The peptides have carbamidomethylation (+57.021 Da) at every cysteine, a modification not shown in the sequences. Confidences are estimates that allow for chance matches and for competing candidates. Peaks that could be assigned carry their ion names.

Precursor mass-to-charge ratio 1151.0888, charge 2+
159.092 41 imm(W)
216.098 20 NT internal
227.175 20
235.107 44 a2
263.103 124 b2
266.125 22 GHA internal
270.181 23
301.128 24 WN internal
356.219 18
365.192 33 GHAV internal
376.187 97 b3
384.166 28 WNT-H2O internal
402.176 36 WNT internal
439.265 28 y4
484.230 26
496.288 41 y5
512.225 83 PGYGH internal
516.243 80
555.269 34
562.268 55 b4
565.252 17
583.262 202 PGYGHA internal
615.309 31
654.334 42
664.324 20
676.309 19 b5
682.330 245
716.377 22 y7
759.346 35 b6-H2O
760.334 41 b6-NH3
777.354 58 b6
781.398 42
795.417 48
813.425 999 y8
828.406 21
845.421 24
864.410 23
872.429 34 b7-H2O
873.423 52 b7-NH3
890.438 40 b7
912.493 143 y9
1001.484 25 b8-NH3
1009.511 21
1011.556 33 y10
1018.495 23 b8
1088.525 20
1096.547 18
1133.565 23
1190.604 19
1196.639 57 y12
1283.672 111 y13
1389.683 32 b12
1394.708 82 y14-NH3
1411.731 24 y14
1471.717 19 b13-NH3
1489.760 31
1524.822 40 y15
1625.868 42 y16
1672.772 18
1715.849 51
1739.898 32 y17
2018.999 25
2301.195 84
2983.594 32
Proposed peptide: DFIWNTLQSGQVVPGYGHAVL
P(correct): 99%
Mods: none
Explained intensity: 73%
Cleavages seen: 14 of 20
Protein: Citrate synthase (NEMVEDRAFT_v1g82156, A7RI62)
Location: 298-318
Protein's organism: Nematostella vectensis
Neutral mass: 2300.163 Da

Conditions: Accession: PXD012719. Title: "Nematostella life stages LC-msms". The sample was sourced from Nematostella vectensis. Protease used: trypsin. The spectra were recorded on Q Exactive. Note that fragments of known charge are reported as if singly charged.